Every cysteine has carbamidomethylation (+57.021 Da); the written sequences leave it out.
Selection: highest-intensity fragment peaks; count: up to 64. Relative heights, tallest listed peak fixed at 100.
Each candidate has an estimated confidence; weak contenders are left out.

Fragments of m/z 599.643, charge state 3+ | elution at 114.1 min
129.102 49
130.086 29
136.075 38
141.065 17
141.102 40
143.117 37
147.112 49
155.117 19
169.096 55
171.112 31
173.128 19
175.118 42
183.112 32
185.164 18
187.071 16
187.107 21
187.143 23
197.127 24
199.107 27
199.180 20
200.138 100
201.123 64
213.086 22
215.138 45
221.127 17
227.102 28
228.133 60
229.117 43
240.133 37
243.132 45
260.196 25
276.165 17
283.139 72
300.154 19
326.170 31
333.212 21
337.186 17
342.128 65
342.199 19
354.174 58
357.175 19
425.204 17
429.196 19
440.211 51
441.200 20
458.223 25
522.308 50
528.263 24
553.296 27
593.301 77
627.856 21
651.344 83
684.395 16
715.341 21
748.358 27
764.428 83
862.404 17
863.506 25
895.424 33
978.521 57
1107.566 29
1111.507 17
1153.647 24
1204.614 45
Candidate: [+26.0157]-AAAPANAPEDVIEFVTR
Match probability: 85%
Calculated mass: 1795.9105 Da | Share of listed intensity explained: 36% | Backbone bonds with an ion: 10 of 16 | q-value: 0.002 | Observed mass: 1795.907 Da
Identified fragments:
141.102  a2
169.096  b2
175.118  y1
240.133  b3
276.165  y2
283.139  int. PAN
337.186  b4
342.128  int. PED
342.199  int. VIE
354.174  int. APAN
441.200  int. PEDV
593.301  b7
651.344  y5
764.428  y6
978.521  y8
1107.566  y9
1204.614  y10

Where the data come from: enzyme=trypsin. Instrument and fragmentation method: Q Exactive Plus, HCD.